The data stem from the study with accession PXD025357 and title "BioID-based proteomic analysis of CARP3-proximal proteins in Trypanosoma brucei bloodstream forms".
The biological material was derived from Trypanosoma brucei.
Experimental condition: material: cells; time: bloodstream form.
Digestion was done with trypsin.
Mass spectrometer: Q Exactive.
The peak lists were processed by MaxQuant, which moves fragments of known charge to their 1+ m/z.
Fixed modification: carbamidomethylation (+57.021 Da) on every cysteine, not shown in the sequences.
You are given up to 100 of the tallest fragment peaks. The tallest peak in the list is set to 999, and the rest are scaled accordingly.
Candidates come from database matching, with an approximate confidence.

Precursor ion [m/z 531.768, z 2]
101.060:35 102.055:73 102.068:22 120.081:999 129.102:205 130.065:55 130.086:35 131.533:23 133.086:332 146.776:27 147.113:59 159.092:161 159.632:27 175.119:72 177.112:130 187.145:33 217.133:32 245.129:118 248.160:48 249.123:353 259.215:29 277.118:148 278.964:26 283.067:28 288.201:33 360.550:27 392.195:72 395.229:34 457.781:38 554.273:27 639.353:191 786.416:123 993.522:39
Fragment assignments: 147.113 = y1 +K; 248.160 = y2 +T; 395.229 = y3 +F; 639.353 = y5 +PF; 786.416 = y6 +F; 277.118 = b2 +FE; 129.102 = y1-18; 130.086 = y1-17; 249.123 = a2; 217.133 = int FP-28; 245.129 = int FP; 392.195 = int FPF; 102.055 = immonium E; 120.081 = immonium F
Possible identities:
  FEFPFFTK | 99%
Mods: none; Formula: C56H71N9O12; Monoisotopic mass: 1061.5222 Da; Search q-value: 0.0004; Protein: EGF-like domain-containing protein (27H14.90, Q585S0); Position in protein: 320-327; Protein's organism: Trypanosoma brucei; Precursor neutral mass: 1061.521 Da; Residues whose order the peaks leave open: F1-E2, P4-F5